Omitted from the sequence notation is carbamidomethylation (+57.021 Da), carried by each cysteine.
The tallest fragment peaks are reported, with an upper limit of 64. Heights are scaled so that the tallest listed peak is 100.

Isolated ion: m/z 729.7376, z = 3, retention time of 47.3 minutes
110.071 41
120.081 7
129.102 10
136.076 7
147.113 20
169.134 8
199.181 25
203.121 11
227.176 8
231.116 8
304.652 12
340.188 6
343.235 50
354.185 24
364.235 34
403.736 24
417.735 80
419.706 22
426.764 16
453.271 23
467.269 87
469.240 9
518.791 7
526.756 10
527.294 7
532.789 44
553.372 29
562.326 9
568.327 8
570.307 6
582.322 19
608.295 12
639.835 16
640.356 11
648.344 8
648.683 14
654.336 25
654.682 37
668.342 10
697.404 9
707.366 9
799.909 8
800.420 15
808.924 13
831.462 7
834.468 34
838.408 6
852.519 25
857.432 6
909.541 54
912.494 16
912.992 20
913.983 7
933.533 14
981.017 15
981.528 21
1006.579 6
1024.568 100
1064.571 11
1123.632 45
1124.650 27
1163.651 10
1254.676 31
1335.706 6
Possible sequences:
* LLHYLGHVMVN[+0.9840]GPTTPLPVK	0.99
PTMs: deamidation on N11; Chemical formula: C102H163N25O26S; Monoisotopic mass: 2186.1922 Da; Precursor mass error: -0.6 ppm; Matched intensity: 71%; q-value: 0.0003; Precursor neutral mass: 2186.191 Da
Assignments: 147.113 is y1; 343.235 is y3; 553.372 is y5; 852.519 is y8; 426.764 is y8(2+); 909.541 is y9; 1024.568 is y10; 1123.632 is y11; 562.326 is y11(2+); 1254.676 is y12; 912.494 is y17(2+); 981.017 is y18(2+); 227.176 is b2; 364.235 is b3; 527.294 is b4; 697.404 is b6; 834.468 is b7; 417.735 is b7(2+); 933.533 is b8; 467.269 is b8(2+); 1064.571 is b9; 532.789 is b9(2+); 1163.651 is b10; 582.322 is b10(2+); 639.835 is b11(2+); 668.342 is b12(2+); 129.102 is y1-H2O; 808.924 is b15-H2O(2+); 913.983 is b17-H2O(2+); 199.181 is a2; 203.121 is VM-CO internal; 231.116 is VM internal; 110.071 is Imm-H; 136.076 is Imm-Y; 912.992 is y17(2+) iso1

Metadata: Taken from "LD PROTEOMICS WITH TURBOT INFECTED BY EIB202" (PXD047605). Sampled organism(s): Scophthalmus maximus. Digestion was done with trypsin. The spectra come from Q Exactive HF, and fragmentation was by HCD.